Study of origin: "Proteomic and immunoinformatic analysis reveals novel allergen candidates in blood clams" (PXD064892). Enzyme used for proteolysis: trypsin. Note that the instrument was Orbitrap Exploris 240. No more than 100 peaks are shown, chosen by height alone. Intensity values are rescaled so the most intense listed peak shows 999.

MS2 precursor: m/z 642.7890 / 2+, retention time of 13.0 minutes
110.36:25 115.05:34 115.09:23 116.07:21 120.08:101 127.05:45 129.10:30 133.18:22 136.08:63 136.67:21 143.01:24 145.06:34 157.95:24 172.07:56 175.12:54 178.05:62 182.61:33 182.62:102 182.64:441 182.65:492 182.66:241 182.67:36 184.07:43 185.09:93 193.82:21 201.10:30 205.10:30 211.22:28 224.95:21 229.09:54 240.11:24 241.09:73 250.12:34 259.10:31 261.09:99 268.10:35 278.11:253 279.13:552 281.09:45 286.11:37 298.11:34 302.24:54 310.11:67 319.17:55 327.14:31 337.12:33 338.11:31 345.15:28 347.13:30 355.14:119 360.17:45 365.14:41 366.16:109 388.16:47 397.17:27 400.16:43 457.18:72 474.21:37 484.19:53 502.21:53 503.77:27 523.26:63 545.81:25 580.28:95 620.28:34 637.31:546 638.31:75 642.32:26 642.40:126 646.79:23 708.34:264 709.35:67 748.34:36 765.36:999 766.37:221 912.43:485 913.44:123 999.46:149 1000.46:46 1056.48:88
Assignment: GGNFSGQGGFGGSR - near certain
PTMs: none; Mass error: -0.7 ppm; Bonds covered: 8 of 13; Measured neutral mass: 1283.563 Da; Stretches of unproven order: F4-G6, F10-G11, G12-S13
Peak identities:
mz,ion
765.36,y8
637.31,y7
766.37,y8 isotope
120.08,imm(F)
580.28,y6
1056.48,y11
638.31,y7 isotope
523.26,y5
319.17,y3
175.12,y1
229.09,b3
502.21,b6-H2O
748.34,y8-NH3
620.28,y7-NH3
115.05,b2
201.10,a3